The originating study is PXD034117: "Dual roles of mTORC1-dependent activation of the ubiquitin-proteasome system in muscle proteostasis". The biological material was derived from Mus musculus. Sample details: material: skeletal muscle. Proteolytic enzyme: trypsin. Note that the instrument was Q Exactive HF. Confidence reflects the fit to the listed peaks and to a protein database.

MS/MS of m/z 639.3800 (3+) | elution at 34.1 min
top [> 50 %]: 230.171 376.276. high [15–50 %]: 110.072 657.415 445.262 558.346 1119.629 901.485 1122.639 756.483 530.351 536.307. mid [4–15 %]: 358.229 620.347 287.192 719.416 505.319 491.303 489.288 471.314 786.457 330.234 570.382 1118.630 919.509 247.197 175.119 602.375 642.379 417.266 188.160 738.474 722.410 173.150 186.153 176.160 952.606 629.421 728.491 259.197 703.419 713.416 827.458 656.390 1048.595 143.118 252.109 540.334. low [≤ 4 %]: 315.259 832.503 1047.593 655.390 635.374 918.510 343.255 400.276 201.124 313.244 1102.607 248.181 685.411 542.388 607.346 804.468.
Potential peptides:
1. [TMT6plex]-IGAVSVPVHNAHEK[TMT6plex]	firm
Molecular formula: C80[13C]8H144N22[15N]2O23
Monoisotopic mass: 1915.1045 Da
Error: +7.1 ppm
Precursor neutral mass: 1915.118 Da
Order taken from the database: P7-V8
Fragment assignments:
376.28 y1 +K[TMT6plex]
505.32 y2 +E
642.38 y3 +H
713.42 y4 +A
827.46 y5 +N
343.26 b1 +[TMT6plex]-I
400.28 b2 +G
471.31 b3 +A
570.38 b4 +V
657.42 b5 +S
756.48 b6 +V
952.61 b8 +PV
738.47 b6-H2O
315.26 a1
542.39 a4
629.42 a5
728.49 a6
110.07 imm(H)
230.17 cleaved tag
Probable second peptide in the scan: [TMT6plex]-GASIVEDK[TMT6plex] (2+), giving b2 358.23, b3 445.26, y2 491.30, b4 558.35, y3 620.35, y4 719.42, b6 786.46, y5 832.50, b7 901.49